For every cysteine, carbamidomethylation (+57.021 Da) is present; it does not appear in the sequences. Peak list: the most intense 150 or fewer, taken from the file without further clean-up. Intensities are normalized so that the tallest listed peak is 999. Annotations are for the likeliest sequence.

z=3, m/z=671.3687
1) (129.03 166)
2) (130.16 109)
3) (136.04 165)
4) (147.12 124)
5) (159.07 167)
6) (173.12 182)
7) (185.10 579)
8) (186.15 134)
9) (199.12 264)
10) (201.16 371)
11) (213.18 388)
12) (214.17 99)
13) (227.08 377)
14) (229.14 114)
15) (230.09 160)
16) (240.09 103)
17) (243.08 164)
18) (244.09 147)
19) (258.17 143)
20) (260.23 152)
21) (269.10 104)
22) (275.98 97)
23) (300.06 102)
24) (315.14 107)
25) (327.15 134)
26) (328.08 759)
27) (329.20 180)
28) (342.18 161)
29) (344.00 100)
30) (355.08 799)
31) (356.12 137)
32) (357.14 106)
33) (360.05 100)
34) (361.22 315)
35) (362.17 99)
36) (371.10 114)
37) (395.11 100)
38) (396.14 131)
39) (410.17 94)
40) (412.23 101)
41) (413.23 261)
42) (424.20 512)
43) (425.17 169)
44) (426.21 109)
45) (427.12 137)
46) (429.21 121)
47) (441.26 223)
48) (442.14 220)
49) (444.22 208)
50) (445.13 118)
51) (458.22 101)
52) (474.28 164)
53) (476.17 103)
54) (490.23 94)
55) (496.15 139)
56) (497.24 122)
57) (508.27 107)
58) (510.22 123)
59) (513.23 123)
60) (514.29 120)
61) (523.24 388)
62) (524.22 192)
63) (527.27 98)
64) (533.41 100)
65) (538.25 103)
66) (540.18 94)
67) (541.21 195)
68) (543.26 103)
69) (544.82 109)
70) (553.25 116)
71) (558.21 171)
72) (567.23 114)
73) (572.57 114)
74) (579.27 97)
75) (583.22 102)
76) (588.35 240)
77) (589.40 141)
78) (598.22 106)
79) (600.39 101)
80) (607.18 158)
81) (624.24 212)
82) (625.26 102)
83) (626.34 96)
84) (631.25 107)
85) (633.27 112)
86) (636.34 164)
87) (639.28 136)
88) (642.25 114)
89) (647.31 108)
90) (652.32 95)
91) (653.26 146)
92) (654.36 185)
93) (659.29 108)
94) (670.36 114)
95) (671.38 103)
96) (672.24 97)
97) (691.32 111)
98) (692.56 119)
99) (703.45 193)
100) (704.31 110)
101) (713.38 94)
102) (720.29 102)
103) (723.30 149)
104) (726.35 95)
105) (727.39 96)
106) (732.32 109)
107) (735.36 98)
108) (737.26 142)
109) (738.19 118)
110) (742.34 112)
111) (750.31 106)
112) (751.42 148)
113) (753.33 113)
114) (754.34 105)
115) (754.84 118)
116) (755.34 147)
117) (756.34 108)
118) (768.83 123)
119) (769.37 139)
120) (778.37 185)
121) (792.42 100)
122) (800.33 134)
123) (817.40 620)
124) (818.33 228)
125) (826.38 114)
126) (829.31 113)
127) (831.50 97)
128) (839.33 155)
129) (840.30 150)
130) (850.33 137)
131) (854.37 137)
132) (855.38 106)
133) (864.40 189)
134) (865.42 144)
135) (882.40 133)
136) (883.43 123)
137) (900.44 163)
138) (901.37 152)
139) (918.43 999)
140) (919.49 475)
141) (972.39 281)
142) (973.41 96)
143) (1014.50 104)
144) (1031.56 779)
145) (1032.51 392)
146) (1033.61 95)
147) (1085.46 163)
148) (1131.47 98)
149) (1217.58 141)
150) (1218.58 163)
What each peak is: 147.12 = y1 | 185.10 = a2 | 213.18 = b2 | 260.23 = y2 | 328.08 = b3 | 361.22 = y3 | 362.17 = y3 M+1 | 441.26 = b4 | 474.28 = y4 | 538.25 = b5 | 588.35 = y5 | 703.45 = y6 | 704.31 = y6 M+1 | 817.40 = y7 | 818.33 = y7 M+1 | 826.38 = b15^2 | 864.40 = b8-18 | 882.40 = b8 | 900.44 = y16^2 or y8-18 | 918.43 = y8 | 919.49 = y8 M+1 | 1031.56 = y9 | 1032.51 = y9 M+1 | 1217.58 = y11
Possible sequences:
  VLDIPEQSVITNDNLTLK 99%
Modifications: none
Monoisotopic mass: 2011.0837 Da
Mass error: +0.3 ppm
Bonds covered: 15 of 17
Organism: Trichodesmium erythraeum
Order not shown by the fragments: V1-L2, E6-Q7

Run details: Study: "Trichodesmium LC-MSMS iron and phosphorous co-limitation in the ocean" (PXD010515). Taxon: Trichodesmium erythraeum IMS101. The sample: strain: IMS101. The peptides come from proteins digested with trypsin. Instrument of acquisition: Orbitrap Fusion. Fragments were measured at unit resolution, so match them within 0.5 m/z.